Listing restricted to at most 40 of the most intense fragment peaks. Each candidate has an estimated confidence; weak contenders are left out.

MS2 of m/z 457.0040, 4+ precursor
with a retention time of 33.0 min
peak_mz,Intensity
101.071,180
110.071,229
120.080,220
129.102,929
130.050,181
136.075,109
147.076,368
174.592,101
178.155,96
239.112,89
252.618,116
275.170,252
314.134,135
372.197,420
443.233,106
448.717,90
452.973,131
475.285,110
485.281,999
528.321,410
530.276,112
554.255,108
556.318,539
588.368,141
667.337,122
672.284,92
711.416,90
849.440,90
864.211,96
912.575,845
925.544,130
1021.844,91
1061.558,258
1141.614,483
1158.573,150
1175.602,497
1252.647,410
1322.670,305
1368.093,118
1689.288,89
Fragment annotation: 147.08 (y(1) +Q); 275.17 (y(2) +K); 475.29 (y(4) +SI); 588.37 (y(5) +L); 925.54 (y(8) +THV); 1141.61 (y(10) +SE); 372.20 (b(4)); 485.28 (b(5) +I); 556.32 (b(6) +A); 130.05 (y(1)-NH3); 1252.65 (y(11)-NH3); 667.34 (b(13)-NH3²⁺); 528.32 (a(6)); 239.11 (internal-TH); 101.07 (immonium Q); 110.07 (immonium H)
Suggested sequence: ARGSIAQSETHVLSIKQ
Chance of being right: 0.99
Alternative assignments: none
Modifications: none
Chemical formula: C77H133N25O26
Precursor error: +0.8 ppm
Share of listed intensity explained: 50%
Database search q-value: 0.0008
From protein: Pregnancy zone protein (LOC506828, F1MJK3)
Protein's organism: Bos taurus
Precursor neutral mass: 1823.987 Da
Residues whose order the peaks leave open: A1-S4, S8-E9, T10-V12, S14-I15

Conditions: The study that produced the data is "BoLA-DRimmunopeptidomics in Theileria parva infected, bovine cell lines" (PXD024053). Taxonomy: Bos taurus. These peptides were analyzed without prior protease digestion.